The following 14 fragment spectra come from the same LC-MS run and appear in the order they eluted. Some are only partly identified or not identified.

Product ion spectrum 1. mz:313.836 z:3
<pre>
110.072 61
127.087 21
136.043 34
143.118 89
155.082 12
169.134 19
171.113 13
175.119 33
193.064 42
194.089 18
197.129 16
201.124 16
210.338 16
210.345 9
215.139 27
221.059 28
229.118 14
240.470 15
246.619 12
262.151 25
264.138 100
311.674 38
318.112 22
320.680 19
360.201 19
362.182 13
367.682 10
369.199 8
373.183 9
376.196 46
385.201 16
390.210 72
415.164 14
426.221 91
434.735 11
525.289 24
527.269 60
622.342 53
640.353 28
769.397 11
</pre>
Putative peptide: AVELHQSR
Confidence: good
Lower-ranked matches: none
Fragment annotation: y1 +R (175.119); y2 +S (262.151); y3 +Q (390.210); y4 +H (527.269); y4^2+ (264.138); y5 +L (640.353); y5^2+ (320.680); y6 +E (769.397); y6^2+ (385.201); y7^2+ +V (434.735); b2 +AV (171.113); y3-NH3 (373.183); y5-H2O (622.342); y5-H2O^2+ (311.674); y6-H2O^2+ (376.196); y7-NH3^2+ (426.221); a2 (143.118); internal VE-CO (201.124); internal VE (229.118); imm. H (110.072)

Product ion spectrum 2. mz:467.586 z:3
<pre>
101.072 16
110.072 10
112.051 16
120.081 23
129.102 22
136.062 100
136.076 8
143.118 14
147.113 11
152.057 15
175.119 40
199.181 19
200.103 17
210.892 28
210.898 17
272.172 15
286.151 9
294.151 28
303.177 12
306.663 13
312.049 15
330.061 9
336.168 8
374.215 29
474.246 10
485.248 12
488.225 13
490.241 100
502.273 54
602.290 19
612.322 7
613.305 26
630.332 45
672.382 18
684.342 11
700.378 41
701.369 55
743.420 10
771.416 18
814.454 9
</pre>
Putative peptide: RYP(ox)GPLAQQAQR
Confidence: tentative
Lower-ranked matches: none
Fragment annotation: y1 +R (175.119); y2 +Q (303.177); y3 +A (374.215); y4 +Q (502.273); y5 +Q (630.332); y6 +A (701.369); y7 +L (814.454); b4 (490.241); b5^2+ +P (294.151); b6 +L (700.378); b7 +A (771.416); y2-NH3 (286.151); y4-NH3 (485.248); y5-NH3 (613.305); y6-NH3 (684.342); a6 (672.382); a7 (743.420); internal AQ (200.103); imm. Q (101.072); imm. Y (136.076)

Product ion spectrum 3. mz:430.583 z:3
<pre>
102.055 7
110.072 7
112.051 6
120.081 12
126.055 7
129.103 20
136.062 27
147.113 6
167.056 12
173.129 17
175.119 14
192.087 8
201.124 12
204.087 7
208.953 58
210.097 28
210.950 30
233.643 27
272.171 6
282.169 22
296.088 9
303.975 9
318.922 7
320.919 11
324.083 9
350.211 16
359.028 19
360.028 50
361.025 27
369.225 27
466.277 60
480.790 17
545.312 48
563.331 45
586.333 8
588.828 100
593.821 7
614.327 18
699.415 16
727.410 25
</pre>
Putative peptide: LSEGR(me)GLPPPPR
Confidence: good
Lower-ranked matches: none
Fragment annotation: y1 +R (175.119); y2 +P (272.171); y3 +P (369.225); y4 +P (466.277); y4^2+ (233.643); y5 +P (563.331); y5^2+ (282.169); y9^2+ (480.790); y10^2+ +E (545.312); y11^2+ +S (588.828); b2 +LS (201.124); b6 (614.327); b7 +L (727.410); a2 (173.129); a6 (586.333); a7 (699.415); imm. E (102.055)

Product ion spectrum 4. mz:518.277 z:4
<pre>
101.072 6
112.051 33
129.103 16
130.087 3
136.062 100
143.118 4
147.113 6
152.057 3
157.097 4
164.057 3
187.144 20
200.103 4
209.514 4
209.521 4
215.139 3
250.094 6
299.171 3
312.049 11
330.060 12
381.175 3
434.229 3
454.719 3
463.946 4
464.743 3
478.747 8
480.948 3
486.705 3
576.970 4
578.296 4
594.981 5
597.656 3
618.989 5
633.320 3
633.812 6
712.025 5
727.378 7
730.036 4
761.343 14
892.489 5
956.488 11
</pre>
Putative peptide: not identified

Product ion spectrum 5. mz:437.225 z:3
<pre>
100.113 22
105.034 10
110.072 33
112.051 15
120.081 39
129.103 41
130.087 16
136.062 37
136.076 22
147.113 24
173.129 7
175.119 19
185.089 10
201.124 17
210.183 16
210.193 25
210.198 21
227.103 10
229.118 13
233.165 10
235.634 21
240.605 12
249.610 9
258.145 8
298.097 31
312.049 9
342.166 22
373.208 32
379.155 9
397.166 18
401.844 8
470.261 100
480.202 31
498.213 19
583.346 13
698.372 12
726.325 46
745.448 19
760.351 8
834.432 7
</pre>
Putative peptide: HC(cam)VTLDLPPEK picked at isotope +1
Confidence: firm
Lower-ranked matches: none
Fragment annotation: y1 +K (147.113); y3 +PE (373.208); y4 +P (470.261); y4^2+ (235.634); y5 +L (583.346); y6 +D (698.372); b2 +HC(cam) (298.097); b3 +V (397.166); b4 +T (498.213); b4^2+ (249.610); b6 +LD (726.325); y1-H2O (129.103); y1-NH3 (130.087); y2-H2O (258.145); b3-H2O (379.155); b4-H2O (480.202); b4-H2O^2+ (240.605); internal VT-CO (173.129); internal VT (201.124); internal PE (227.103); internal LD (229.118); imm. H (110.072)

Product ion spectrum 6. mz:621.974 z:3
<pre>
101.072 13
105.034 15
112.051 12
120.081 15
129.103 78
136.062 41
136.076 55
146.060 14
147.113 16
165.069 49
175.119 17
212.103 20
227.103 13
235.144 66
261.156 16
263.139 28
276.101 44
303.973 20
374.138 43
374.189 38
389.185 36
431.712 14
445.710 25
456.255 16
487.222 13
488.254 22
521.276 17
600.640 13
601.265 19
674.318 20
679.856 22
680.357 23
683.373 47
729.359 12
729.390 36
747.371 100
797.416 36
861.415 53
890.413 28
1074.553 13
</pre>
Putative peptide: MQLKPM(diox)EINPEM(ox)LNK
Confidence: speculative
Lower-ranked matches: M(diox)QLKPMEINPEM(ox)LNK [speculative]
Fragment annotation for the leading candidate: y1 +K (147.113); y2 +N (261.156); y4 +M(ox)L (521.276); y6 +PE (747.371); y6^2+ (374.189); y7 +N (861.415); b7 (890.413); b7^2+ (445.710); y1-H2O (129.103); y6-CH4SO (683.373); y6-H2O (729.359); y7-CH4SO (797.416); precursor-CH4SO^3+ (600.640); internal PEM(ox) (374.138); internal KPM(diox) (389.185); internal PEM(ox)L (487.222); internal PEM(ox)LN (601.265); imm. Q (101.072)

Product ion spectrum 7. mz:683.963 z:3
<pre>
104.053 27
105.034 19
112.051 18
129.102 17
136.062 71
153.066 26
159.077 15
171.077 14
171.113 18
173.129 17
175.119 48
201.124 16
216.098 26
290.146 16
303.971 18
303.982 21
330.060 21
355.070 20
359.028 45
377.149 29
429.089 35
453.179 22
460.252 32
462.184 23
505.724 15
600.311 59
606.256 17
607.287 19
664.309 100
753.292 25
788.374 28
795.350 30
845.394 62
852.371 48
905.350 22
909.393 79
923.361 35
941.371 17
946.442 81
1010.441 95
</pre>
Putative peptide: LGGSMSGM(diox)STVTGGMGM(ox)GLDR
Confidence: tentative
Lower-ranked matches: LGGSM(diox)SGMSTVTGGMGM(ox)GLDR [speculative]
Fragment annotation for the leading candidate: y1 +R (175.119); y2 +D (290.146); y4 +GL (460.252); y5 +M(ox) (607.287); y6 +G (664.309); y7 +M (795.350); y8 +G (852.371); y9 +G (909.393); y10 +T (1010.441); y10^2+ (505.724); b2 +LG (171.113); b8 (753.292); b10 +ST (941.371); y6-CH4SO (600.311); y8-CH4SO (788.374); y9-CH4SO (845.394); y10-CH4SO (946.442); b10-H2O (923.361); internal TG (159.077); internal TV-CO (173.129); internal TV (201.124); internal TGG (216.098); imm. M (104.053)

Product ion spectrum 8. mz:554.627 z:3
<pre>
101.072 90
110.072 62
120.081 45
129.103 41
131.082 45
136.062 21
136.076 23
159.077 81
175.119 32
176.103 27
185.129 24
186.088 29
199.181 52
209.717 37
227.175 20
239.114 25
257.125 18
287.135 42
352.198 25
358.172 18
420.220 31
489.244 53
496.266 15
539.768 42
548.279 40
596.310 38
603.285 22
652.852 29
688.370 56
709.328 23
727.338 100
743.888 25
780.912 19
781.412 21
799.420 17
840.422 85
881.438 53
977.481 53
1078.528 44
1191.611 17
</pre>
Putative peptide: no peptide assigned

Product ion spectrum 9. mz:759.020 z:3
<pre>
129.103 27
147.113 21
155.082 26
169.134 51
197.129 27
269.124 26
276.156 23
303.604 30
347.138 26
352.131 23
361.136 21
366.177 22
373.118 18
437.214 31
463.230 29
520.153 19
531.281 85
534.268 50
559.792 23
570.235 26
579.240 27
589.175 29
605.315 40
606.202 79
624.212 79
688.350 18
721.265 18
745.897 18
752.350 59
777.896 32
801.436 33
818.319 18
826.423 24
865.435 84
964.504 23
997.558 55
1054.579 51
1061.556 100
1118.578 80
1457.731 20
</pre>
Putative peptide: QMNM(diox)SPPPGNAGPVIM(ox)SLEEK
Confidence: tentative
Lower-ranked matches: QM(diox)NMSPPPGNAGPVIM(ox)SLEEK [tentative]
Fragment annotation for the leading candidate: y1 +K (147.113); y2 +E (276.156); y5 +SLE (605.315); y6 +M(ox) (752.350); y7 +I (865.435); y8 +V (964.504); y9 +P (1061.556); y9^2+ (531.281); y10 +G (1118.578); y10^2+ (559.792); y14 (1457.731); y15^2+ +P (777.896); y16^2+ +P (826.423); b5 (624.212); b6 +P (721.265); b7 +P (818.319); y1-H2O (129.103); y6-CH4SO (688.350); y7-CH4SO (801.436); y9-CH4SO (997.558); y10-CH4SO (1054.579); y15-CH4SO^2+ (745.897); b4-NH3 (520.153); b5-H2O (606.202); internal PG (155.082); internal PV-CO (169.134); internal PV (197.129); internal PGN (269.124); internal PPGN (366.177); internal PPGNA (437.214); internal PPPGN (463.230); internal PPPGNA (534.268)

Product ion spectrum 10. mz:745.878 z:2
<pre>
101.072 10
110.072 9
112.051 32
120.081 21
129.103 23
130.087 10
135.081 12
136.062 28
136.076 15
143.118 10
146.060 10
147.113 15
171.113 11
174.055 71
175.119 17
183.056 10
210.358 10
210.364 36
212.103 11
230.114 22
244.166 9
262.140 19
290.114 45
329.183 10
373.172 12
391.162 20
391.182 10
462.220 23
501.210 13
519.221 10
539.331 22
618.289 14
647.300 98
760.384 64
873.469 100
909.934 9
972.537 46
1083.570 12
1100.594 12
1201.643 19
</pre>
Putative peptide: AW(diox)TQVLLGQAEDK
Confidence: good
Lower-ranked matches: none
Fragment annotation: y1 +K (147.113); y2 +D (262.140); y3 +E (391.182); y4 +A (462.220); y6 +GQ (647.300); y7 +L (760.384); y8 +L (873.469); y9 +V (972.537); y11 +TQ (1201.643); b2 +AW(diox) (290.114); b3 +T (391.162); b4 +Q (519.221); b5 +V (618.289); y1-H2O (129.103); y1-NH3 (130.087); y3-H2O (373.172); y10-NH3 (1083.570); b4-H2O (501.210); internal LG-CO (143.118); internal LG (171.113); internal TQ-H2O (212.103); internal TQ (230.114); internal TQV (329.183); imm. Q (101.072)

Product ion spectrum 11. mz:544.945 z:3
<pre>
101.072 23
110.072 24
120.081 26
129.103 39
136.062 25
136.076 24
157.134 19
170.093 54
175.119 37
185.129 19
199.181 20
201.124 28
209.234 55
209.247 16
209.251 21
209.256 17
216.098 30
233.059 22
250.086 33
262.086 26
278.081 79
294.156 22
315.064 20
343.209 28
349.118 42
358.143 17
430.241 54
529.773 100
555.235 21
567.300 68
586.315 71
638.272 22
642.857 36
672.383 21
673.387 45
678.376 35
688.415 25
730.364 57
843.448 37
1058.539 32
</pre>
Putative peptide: NM(diox)ALLSQLYHSPAR
Confidence: good
Lower-ranked matches: none
Fragment annotation: y1 +R (175.119); y3 +PA (343.209); y4 +S (430.241); y5 +H (567.300); y6 +Y (730.364); y7 +L (843.448); y9 +SQ (1058.539); y9^2+ (529.773); y10^2+ +L (586.315); y11^2+ +L (642.857); y12^2+ +A (678.376); b2 +NM(diox) (278.081); b3 +A (349.118); a2 (250.086); internal AL-CO (157.134); internal AL (185.129); internal LS (201.124); internal SQ (216.098); imm. Q (101.072); imm. H (110.072); imm. Y (136.076)

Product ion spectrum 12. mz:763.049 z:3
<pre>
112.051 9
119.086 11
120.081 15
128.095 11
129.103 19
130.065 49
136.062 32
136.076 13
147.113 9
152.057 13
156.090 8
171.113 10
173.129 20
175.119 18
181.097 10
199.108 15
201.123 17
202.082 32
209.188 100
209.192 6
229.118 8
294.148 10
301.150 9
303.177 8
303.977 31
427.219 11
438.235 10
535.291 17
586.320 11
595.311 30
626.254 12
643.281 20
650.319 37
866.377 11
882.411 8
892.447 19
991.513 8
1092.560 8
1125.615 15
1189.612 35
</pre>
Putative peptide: SNVNNNPGSITPTVELN(deam)GLAM(ox)K
Confidence: firm
Lower-ranked matches: none
Fragment annotation: y1 +K (147.113); y2 +M(ox) (294.148); y5 +GLA (535.291); y6 +N(deam) (650.319); y8 +EL (892.447); y9 +V (991.513); y10 +T (1092.560); y11 +P (1189.612); y11^2+ (595.311); b2 +SN (202.082); b3 +V (301.150); b6 +NNN (643.281); y1-H2O (129.103); y6-CH4SO (586.320); y11-CH4SO (1125.615); b6-NH3 (626.254); b9-H2O (866.377); internal PTVE (427.219)

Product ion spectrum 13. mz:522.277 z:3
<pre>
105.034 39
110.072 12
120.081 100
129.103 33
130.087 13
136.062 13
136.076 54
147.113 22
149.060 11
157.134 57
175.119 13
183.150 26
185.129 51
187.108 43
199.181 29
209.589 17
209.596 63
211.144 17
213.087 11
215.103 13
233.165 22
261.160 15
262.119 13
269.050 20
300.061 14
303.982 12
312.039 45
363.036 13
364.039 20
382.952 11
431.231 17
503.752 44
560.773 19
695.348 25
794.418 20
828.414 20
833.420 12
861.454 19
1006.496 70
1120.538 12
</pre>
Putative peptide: LALFNPDVSW(kyn)DRK
Confidence: good
Lower-ranked matches: none
Fragment annotation: y1 +K (147.113); y5 (695.348); y6 +V (794.418); y8 +PD (1006.496); y8^2+ (503.752); y9 +N (1120.538); y9^2+ (560.773); b2 +LA (185.129); y1-H2O (129.103); y1-NH3 (130.087); a2 (157.134); internal VS (187.108); internal PD (213.087); internal DV (215.103); internal LF-CO (233.165); internal LF (261.160); internal FN (262.119); imm. F (120.081)

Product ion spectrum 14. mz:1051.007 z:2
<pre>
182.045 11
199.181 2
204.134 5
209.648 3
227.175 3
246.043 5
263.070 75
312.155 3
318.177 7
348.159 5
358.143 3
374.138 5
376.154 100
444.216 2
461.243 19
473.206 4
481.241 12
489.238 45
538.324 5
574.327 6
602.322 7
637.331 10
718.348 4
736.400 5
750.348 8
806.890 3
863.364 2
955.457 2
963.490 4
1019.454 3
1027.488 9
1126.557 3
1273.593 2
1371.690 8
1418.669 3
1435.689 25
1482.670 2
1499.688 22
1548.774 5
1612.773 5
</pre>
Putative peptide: DM(ox)IILPEM(diox)VGSMVGVYNGK
Confidence: tentative
Lower-ranked matches: DM(ox)IILPEMVGSM(diox)VGVYNGK [speculative]
Fragment annotation for the leading candidate: y2 +GK (204.134); y3 +N (318.177); y4 +Y (481.241); y6 +GV (637.331); y7 +V (736.400); y12 (1273.593); y14 +PE (1499.688); y14^2+ (750.348); y15 +L (1612.773); y15^2+ (806.890); b2 +DM(ox) (263.070); b3 +I (376.154); b4 +I (489.238); b5 +L (602.322); y14-NH3 (1482.670); b3-CH4SO (312.155); b3-H2O (358.143); b5-CH4SO (538.324); a3 (348.159); a4 (461.243); a5 (574.327); internal II-CO (199.181); internal II (227.175)

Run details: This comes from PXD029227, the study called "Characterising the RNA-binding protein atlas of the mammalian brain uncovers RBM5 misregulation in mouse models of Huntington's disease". Sample: Mus musculus. The sample: material: brain hemisphere dissociated cells; genotype: wild type (R6/2 littermate); treatment: UV cross-linked (254 nm); extract: oligo(dT) pull-down of RNA-bound peptides; method: Q Exactive HF, C18 nanoLC, DDA. Proteins were subjected to digestion with trypsin. MS2 fragmentation method: HCD.